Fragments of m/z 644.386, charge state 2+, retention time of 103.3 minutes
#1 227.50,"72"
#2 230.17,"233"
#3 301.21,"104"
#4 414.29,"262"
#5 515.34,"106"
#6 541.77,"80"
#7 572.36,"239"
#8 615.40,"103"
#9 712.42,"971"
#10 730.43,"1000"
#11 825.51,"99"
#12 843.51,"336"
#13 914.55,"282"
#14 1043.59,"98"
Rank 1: [+229.1629]-AITGASLAEIL
Posterior probability: 99%
Modified residues: a TMT 6/10/11-plex tag on the N-terminus
Bonds covered: 8 of 10
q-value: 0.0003
Source protein: Large ribosomal subunit protein eL24 (rpl24, Q8JGR4)
Protein positions: 81-91
Protein's organism: Danio rerio
Assignments:
#1 227.50,"72" ?
#2 230.17,"233" intact tag
#3 301.21,"104" b1
#4 414.29,"262" b2
#5 515.34,"106" b3
#6 541.77,"80" ?
#7 572.36,"239" b4
#8 615.40,"103" ?
#9 712.42,"971" b6-H2O
#10 730.43,"1000" b6
#11 825.51,"99" b7-H2O
#12 843.51,"336" b7
#13 914.55,"282" b8
#14 1043.59,"98" b9

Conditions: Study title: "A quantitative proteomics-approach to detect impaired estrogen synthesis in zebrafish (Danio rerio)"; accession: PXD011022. Species sampled: Danio rerio. Experimental condition: material: liver; time: 21 days exposure. Proteins were proteolysed with trypsin. Instrument = Q Exactive.